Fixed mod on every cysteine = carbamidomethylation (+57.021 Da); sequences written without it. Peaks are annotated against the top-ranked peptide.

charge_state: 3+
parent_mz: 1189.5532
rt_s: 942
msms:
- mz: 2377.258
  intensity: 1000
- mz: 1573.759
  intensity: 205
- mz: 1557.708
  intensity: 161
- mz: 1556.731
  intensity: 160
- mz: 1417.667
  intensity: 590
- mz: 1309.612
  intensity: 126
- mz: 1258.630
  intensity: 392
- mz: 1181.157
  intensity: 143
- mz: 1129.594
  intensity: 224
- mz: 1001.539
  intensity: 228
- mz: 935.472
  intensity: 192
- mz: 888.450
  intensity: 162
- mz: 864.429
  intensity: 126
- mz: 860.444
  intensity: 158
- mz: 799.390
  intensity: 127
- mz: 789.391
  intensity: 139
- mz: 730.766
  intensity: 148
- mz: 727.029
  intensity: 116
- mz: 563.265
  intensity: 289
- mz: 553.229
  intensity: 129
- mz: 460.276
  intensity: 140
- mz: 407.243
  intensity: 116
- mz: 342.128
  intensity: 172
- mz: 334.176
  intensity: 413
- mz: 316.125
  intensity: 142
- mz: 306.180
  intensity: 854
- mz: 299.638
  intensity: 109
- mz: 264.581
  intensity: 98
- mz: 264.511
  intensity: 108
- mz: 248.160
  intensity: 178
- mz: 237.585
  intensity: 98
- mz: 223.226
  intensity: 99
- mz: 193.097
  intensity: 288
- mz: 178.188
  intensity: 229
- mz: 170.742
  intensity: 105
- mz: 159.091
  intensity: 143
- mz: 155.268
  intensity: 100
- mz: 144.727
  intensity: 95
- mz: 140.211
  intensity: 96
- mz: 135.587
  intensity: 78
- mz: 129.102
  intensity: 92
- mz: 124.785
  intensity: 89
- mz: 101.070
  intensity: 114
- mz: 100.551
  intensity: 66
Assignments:
1258.630 b10
563.265 y5
1001.539 b8
1129.594 b9
1573.759 b12
935.472 y9
248.160 y2
888.450 b7
1556.731 b12-NH3
159.091 imm. W
789.391 b6
864.429 y8
101.070 imm. Q
129.102 y1-H2O
Shortlist:
1) RFNLEEVLQEWEAEQGTQASNGDASTLGEETK, high
Modified residues: none; Calculated monoisotopic mass: 3565.6445 Da; Precursor error: -1.9 ppm; Bond coverage: 10 of 31; Neutral mass: 3565.638 Da

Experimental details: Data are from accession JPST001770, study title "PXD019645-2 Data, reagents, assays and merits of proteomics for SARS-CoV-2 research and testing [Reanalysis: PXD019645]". Protease: trypsin. The peptides were measured on Orbitrap Fusion Lumos.